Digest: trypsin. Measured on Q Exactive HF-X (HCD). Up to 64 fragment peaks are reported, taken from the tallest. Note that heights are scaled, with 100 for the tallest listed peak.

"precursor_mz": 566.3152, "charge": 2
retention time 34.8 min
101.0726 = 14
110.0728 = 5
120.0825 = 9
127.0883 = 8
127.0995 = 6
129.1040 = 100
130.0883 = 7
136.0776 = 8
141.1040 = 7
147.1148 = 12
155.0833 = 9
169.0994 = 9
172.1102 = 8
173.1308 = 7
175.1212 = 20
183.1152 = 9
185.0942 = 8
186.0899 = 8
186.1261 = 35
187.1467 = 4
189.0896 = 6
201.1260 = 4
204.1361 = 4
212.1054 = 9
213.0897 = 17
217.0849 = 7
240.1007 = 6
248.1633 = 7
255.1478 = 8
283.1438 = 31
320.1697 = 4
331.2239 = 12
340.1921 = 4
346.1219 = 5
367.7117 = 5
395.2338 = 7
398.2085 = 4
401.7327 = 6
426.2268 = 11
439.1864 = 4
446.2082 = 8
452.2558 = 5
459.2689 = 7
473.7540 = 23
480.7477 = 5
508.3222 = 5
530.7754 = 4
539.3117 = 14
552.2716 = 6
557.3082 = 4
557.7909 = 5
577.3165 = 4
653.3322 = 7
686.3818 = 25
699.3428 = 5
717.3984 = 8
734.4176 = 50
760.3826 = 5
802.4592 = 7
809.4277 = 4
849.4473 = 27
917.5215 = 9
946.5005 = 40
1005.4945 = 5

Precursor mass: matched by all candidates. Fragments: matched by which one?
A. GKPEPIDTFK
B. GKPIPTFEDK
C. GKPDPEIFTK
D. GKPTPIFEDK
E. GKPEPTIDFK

GKPDPEIFTK, candidate C. Ion matches (b and y): 6 for A, 5 for B, 11 for C, 5 for D and 5 for E.

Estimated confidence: 0.99
Annotation:
- 120.0825: immonium F
- 129.1040: y1-H2O
- 130.0883: y1-NH3
- 147.1148: y1
- 169.0994: b2-NH3
- 186.1261: b2
- 248.1633: y2
- 340.1921: int. PEI
- 367.7117: y6^2
- 395.2338: y3
- 398.2085: b4
- 439.1864: int. PDPE
- 473.7540: y8^2
- 508.3222: y4
- 552.2716: int. PDPEI
- 557.3082: precursor-H2O^2
- 699.3428: int. PDPEIF
- 734.4176: y6
- 849.4473: y7
- 946.5005: y8